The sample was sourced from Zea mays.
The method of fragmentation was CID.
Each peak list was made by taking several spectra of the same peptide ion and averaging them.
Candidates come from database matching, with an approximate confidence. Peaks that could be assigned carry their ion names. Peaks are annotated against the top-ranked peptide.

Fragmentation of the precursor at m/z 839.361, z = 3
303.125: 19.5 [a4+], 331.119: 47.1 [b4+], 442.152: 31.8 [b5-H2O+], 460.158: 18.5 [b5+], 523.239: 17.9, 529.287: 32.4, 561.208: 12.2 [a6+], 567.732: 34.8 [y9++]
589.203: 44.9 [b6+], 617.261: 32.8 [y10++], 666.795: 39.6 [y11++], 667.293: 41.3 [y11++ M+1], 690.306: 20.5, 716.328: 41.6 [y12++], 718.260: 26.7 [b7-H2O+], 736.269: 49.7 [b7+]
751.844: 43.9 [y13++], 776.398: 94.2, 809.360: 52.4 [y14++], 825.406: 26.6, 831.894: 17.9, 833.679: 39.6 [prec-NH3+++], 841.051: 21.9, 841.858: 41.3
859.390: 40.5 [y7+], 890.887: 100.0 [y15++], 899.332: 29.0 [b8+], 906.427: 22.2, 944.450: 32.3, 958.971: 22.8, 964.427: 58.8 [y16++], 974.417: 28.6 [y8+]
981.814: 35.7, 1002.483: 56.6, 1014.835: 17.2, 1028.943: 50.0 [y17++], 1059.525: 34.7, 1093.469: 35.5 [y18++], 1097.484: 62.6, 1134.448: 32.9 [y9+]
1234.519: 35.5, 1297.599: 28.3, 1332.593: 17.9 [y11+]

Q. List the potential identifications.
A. GSGEEEFYDAVVVC[+57.0215]N[+0.9840]GHYTEPR
How sure: 99%
Competing matches: none found

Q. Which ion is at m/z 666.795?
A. At m/z 666.795: y11++, corresponding to the last 11 residues (VVCNGHYTEPR), charge 2+.

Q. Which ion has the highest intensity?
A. The identity of the m/z 890.887 peak is y15++: the last 15 residues (YDAVVVCNGHYTEPR), charge 2+.